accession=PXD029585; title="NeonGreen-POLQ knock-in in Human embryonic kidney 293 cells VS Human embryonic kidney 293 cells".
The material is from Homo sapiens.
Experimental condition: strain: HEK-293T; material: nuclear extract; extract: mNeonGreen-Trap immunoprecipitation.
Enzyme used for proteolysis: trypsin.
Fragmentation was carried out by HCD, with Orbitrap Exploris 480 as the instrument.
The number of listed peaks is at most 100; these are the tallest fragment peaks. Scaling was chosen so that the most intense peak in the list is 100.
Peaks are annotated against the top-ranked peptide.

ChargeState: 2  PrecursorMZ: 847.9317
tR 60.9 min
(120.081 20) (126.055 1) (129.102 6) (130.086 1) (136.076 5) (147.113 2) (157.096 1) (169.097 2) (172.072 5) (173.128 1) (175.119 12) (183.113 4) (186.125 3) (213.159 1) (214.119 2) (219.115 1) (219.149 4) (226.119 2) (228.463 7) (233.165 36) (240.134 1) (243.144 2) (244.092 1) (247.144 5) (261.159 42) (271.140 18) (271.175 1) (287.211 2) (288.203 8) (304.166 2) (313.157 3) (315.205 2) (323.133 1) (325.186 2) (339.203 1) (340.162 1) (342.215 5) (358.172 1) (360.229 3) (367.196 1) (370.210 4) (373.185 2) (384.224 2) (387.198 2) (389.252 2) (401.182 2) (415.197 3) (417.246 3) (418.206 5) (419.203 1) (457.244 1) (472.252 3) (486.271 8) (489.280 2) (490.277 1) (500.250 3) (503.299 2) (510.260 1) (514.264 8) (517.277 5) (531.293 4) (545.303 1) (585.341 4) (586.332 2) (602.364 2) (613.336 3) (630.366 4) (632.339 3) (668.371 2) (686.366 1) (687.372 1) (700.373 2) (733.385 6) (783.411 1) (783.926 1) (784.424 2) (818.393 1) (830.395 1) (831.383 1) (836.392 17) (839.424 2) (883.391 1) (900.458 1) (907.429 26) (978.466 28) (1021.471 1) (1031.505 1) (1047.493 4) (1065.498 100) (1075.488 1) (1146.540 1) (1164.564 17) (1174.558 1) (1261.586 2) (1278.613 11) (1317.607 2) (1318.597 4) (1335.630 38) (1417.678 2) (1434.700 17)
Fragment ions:
mz,ion
175.119,y1
288.203,y2
545.303,y4
632.339,y5
733.385,y6
836.392,y7
907.429,y8
978.466,y9
1065.498,y10
1164.564,y11
1335.630,y13
1434.700,y14
261.159,b2
360.229,b3
417.246,b4
531.293,b5
630.366,b6
1278.613,b13
271.175,y2-NH3
1047.493,y10-H2O
1318.597,y13-NH3
1417.678,y14-NH3
342.215,b3-H2O
514.264,b5-NH3
613.336,b6-NH3
1261.586,b13-NH3
233.165,a2
389.252,a4
503.299,a5
602.364,a6
129.102,internal-VG-CO
157.096,internal-VG
172.072,internal-GN
186.125,internal-NV-CO
214.119,internal-NV
219.149,internal-FV-CO
247.144,internal-FV
271.140,internal-VGN
304.166,internal-FVG
358.172,internal-GNVS
370.210,internal-VGNV
418.206,internal-FVGN
120.081,imm F
Proposed peptides:
1) IFVGNVSAACTSQELR, probability 99%
Calculated mass: 1693.8458 Da
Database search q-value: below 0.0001
Protein: RNA-binding protein 14 (RBM14, Q96PK6)
Location: 81-96
Organism: Homo sapiens
Stretches of unproven order: I1-F2